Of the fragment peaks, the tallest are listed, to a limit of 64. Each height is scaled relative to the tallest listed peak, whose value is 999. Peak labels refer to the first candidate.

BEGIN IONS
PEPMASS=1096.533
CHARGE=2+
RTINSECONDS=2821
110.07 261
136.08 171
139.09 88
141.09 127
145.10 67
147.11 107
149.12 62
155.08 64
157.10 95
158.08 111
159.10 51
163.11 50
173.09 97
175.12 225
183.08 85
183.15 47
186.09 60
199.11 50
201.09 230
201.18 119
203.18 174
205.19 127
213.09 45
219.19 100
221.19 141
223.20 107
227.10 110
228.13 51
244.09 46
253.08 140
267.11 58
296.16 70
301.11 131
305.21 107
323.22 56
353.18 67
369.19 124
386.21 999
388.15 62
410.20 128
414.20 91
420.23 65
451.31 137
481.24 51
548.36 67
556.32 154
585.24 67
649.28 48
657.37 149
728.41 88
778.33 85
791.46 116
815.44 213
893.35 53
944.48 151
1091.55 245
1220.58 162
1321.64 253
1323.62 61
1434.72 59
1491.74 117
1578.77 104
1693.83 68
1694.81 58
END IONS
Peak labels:
y1: 175.12
y3: 386.21
y5: 556.32
y6: 657.37
y7: 728.41
y8: 815.44
y9: 944.48
y10: 1091.55
y11: 1220.58
y12: 1321.64
y13: 1434.72
y14: 1491.74
y15: 1578.77
b2: 201.09
y3-NH3: 369.19
b2-H2O: 183.08
b3-H2O: 296.16
b4-H2O: 353.18
b5-H2O: 410.20
b6-H2O: 481.24
a2: 173.09
internal GGA: 186.09
internal LGG: 228.13
internal GAD: 244.09
internal GGAD: 301.11
First choice: EALGGADSGLTEFESATGIPNR
Chance of being right: 0.99
Formula: C92H146N26O36
Theoretical neutral mass: 2191.0393 Da
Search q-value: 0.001
Order not shown by the fragments: E1-A2, L3-D7, G18-I19, P20-N21

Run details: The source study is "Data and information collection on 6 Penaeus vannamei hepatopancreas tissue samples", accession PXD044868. The sample is from Penaeus vannamei. The proteins had been digested by trypsin. Spectra from Q Exactive HF.